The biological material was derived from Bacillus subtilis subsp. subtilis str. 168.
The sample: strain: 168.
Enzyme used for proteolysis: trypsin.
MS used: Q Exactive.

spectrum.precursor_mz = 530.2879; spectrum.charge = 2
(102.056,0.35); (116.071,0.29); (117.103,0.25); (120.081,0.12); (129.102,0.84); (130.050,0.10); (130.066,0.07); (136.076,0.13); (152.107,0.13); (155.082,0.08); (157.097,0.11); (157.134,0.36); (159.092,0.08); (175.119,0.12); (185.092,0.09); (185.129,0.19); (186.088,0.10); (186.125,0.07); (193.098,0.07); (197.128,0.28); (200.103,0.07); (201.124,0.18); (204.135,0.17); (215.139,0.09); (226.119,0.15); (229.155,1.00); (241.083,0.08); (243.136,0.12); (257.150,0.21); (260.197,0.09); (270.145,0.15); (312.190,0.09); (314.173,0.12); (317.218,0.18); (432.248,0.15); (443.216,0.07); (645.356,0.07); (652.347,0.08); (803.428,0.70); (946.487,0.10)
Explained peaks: 204.135 [y(2) +GK], 317.218 [y(3) +L], 432.248 [y(4) +D], 645.356 [y(6) +NV], 803.428 [y(8) +GT], 946.487 [y(9) +E(+14.02)], 257.150 [b(2) +LE(+14.02)], 314.173 [b(3) +G], 129.102 [y(1)-H2O], 186.125 [y(2)-H2O], 229.155 [a(2)]
Candidates, best first:
#1 LE(+14.02)GTNVDLGK 0.90
Modifications: methylation on E2 | Chemical formula: C45H78N12O17 | Calculated monoisotopic mass: 1058.5608 Da | Precursor mass error: +0.4 ppm | Share of listed intensity explained: 46% | Protein: Succinate--CoA ligase [ADP-forming] subunit beta (sucC, P80886) | Species: Bacillus subtilis | Order not fixed by the main ion series: N5-V6, G9-K10